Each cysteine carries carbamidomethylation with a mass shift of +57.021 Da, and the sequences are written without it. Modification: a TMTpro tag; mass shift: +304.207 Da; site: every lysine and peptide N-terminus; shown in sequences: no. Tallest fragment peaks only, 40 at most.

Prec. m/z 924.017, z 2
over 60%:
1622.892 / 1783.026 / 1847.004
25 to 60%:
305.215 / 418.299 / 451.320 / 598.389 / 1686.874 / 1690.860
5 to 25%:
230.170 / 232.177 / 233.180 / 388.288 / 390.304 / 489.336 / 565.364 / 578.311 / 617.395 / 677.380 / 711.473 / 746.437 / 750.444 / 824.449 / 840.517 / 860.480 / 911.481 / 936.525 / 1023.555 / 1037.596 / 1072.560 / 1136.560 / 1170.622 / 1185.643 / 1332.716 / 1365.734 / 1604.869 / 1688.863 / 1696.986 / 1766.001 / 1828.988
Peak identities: y1+ 451.320; b1+ 418.299; intact tag 305.215; y2+ 598.389; b2+ 489.336; a1+ 390.304; b3+ 617.395; y3+ 711.473; b4+ 746.437; b5+ 860.480; b7-CH4SO+ 1072.560; y9-CH4SO+ 1365.734; b8-CH4SO+ 1185.643; y6-CH4SO+ 1037.596; y4+ 840.517; b7+ 1136.560; b9-CH4SO+ 1332.716
Best hit: LAQENM(+15.99)ELFK, near certain, 99%
Mods: oxidation on M6 | Matched intensity: 37% | Backbone bonds with an ion: 9 of 9 | Source protein: Catenin alpha-1 (CTNNA1, A0A9F2QY62) | Location: 478-487 | Organism: Python bivittatus

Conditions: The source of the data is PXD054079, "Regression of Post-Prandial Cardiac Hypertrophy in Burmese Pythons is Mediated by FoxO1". The sample under study is from Python bivittatus. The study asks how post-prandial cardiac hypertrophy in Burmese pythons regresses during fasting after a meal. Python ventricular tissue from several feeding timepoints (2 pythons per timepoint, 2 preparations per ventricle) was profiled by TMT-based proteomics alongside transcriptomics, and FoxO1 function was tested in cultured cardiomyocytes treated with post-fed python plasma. Proteolysis was carried out with trypsin. Measurements were performed with Q Exactive HF-X as the instrument. These are deconvoluted peaks, so an ion of higher charge, the precursor included, can appear at its 1+ m/z.